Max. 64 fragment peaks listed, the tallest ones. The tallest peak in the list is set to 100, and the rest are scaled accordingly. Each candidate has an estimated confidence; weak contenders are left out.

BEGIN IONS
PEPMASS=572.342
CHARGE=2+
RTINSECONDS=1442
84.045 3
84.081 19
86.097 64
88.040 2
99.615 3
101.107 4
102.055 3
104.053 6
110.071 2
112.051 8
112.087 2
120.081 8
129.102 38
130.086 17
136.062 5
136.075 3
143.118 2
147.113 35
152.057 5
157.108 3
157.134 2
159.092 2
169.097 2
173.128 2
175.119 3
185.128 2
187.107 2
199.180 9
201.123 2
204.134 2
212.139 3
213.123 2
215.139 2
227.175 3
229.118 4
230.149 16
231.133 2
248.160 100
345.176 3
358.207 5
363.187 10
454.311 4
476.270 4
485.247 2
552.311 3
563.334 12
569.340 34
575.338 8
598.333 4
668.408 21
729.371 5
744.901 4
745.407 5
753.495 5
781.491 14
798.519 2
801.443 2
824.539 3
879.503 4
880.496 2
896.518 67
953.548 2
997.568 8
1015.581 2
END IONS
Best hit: RALLDVLDTK, 0.99
Mods: none
Monoisotopic mass: 1142.6659 Da
Matched intensity: 82%
Protein's organism: Caulobacter vibrioides
Fragment ions: {"y1": 147.113, "y2": 248.160, "y3": 363.187, "y4": 476.270, "y5": 575.338, "b4": 454.311, "b5": 569.340, "b6": 668.408, "b7": 781.491, "b8": 896.518, "b9": 997.568, "y1-H2O": 129.102, "y1-NH3": 130.086, "y2-H2O": 230.149, "y2-NH3": 231.133, "y3-H2O": 345.176, "b5-NH3": 552.311, "a7": 753.495, "parent-H2O 2+": 563.334, "int(AL-CO)": 157.134, "int(AL)": 185.128, "int(LL-CO)": 199.180, "int(LD-CO)": 201.123, "int(LL)": 227.175, "int(LD)": 229.118, "K-NH3 immonium": 84.081, "L/I immonium": 86.097, "D immonium": 88.040, "K immonium": 101.107, "R-NH3 immonium": 112.087}
Likely co-fragmented peptide: RVDNLMIELDGTPNK, 3+, precursor 572.30. Ions: y3 358.207, b4 485.247, b5 598.333, b6 729.371

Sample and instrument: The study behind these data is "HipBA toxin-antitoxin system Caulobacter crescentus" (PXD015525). The sample was sourced from Caulobacter vibrioides NA1000. Conditions of this sample: strain: NA1000; material: cells; genotype: wild type; time: exponential phase; medium: PYE; extract: SCX fraction, IMAC phosphopeptide enrichment. Protein cleavage by trypsin. Which instrument and fragmentation? Q Exactive and HCD.